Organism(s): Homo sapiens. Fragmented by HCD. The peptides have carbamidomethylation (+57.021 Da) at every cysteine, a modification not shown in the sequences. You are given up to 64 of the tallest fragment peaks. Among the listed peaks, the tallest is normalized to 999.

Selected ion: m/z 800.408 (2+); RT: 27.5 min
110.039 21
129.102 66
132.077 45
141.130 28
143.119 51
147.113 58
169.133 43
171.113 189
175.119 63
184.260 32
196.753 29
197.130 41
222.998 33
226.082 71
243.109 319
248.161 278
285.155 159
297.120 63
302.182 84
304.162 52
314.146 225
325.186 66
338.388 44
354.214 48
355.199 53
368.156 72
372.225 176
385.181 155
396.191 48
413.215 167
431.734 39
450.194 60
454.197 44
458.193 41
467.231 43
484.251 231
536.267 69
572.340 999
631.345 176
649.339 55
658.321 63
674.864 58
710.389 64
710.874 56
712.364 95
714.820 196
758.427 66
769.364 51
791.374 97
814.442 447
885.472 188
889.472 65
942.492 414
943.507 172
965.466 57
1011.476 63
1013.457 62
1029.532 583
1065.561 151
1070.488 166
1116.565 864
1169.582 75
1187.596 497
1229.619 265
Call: VANQASSGAGGQPNITK (confident)
Modified residues: none
Theoretical neutral mass: 1598.8012 Da
Protein: TOX high mobility group box family member 4 (TOX4, O94842)
Organism: Homo sapiens
Measured neutral mass: 1598.801 Da
Marked peaks: 129.10 is y1-H2O | 143.12 is a2 | 147.11 is y1 | 171.11 is b2 | 243.11 is internal-NQ | 248.16 is y2 | 285.16 is b3 | 314.15 is internal-ANQ | 325.19 is internal-PNI | 385.18 is internal-ANQA | 396.19 is b4-NH3 | 413.22 is b4 | 484.25 is b5 | 572.34 is y5 | 658.32 is b7 | 814.44 is y8 | 885.47 is y9 | 942.49 is y10 | 1029.53 is y11 | 1116.57 is y12 | 1169.58 is y13-H2O | 1187.60 is y13